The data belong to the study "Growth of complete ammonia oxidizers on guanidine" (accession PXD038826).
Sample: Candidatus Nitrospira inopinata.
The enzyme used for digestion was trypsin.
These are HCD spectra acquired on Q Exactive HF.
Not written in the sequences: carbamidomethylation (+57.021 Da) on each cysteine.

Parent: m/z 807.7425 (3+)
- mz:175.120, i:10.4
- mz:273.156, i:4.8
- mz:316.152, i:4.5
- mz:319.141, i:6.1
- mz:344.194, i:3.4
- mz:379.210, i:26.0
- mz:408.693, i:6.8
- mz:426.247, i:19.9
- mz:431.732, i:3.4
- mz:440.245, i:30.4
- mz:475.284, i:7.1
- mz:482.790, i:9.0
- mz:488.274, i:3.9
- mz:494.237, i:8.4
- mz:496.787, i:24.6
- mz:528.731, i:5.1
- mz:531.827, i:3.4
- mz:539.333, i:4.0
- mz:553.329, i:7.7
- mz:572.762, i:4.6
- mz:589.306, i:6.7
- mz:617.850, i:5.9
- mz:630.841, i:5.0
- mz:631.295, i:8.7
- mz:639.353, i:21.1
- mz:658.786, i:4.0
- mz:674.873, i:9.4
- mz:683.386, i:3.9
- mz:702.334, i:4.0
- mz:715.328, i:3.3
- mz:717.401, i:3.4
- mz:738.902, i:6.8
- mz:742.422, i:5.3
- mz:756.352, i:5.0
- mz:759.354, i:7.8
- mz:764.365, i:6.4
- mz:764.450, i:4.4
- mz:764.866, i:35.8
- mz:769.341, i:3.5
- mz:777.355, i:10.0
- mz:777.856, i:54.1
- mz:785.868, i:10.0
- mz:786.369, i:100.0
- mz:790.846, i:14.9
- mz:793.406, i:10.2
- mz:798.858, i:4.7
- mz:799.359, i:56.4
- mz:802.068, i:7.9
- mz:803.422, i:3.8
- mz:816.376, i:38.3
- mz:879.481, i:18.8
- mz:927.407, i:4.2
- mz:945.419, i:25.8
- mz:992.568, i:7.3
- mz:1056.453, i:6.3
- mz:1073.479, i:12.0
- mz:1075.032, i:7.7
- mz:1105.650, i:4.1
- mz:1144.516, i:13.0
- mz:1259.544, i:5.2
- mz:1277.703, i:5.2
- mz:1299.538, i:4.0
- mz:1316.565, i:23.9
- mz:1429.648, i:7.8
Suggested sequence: TK[Carbamyl]AIREHLIGDAQEGGAHDFGR (confidence 85%); else [Carbamyl]-TKAIREHLIGDAQEGGAHDFGR (confidence 5%)
Chemical formula: C102H161N35O34
Monoisotopic mass: 2420.1945 Da
Share of listed intensity explained: 52%
Protein match: Glucose-1-phosphate adenylyltransferase (glgC, A0A0S4KXV4)
Protein's organism: Candidatus Nitrospira
Precursor neutral mass: 2420.206 Da
Order taken from the database: T1-K2, I4-E6, F20-G21
What each peak is (best match): {"y1": 175.120, "b2": 273.156, "y5++": 316.152, "b3": 344.194, "y3": 379.210, "y8++": 408.693, "b7-NH3++": 431.732, "b7++": 440.245, "b8-NH3++": 488.274, "y4": 494.237, "b8++": 496.787, "y10-NH3++": 528.731, "b9++": 553.329, "y11++": 572.762, "b11-NH3++": 630.841, "y5": 631.295, "b11++": 639.353, "y13++": 658.786, "b12++": 674.873, "y6": 702.334, "y14++": 715.328, "b13++": 738.902, "b6": 742.422, "y7": 759.354, "prec-NH3+++": 802.068, "b14++": 803.422, "y8": 816.376, "b7": 879.481, "y9-H2O": 927.407, "y9": 945.419, "b8": 992.568, "y10-NH3": 1056.453, "y10": 1073.479, "y20++": 1075.032, "b9": 1105.650, "y11": 1144.516, "y12": 1259.544, "b11": 1277.703, "y13-NH3": 1299.538, "y13": 1316.565, "y14": 1429.648}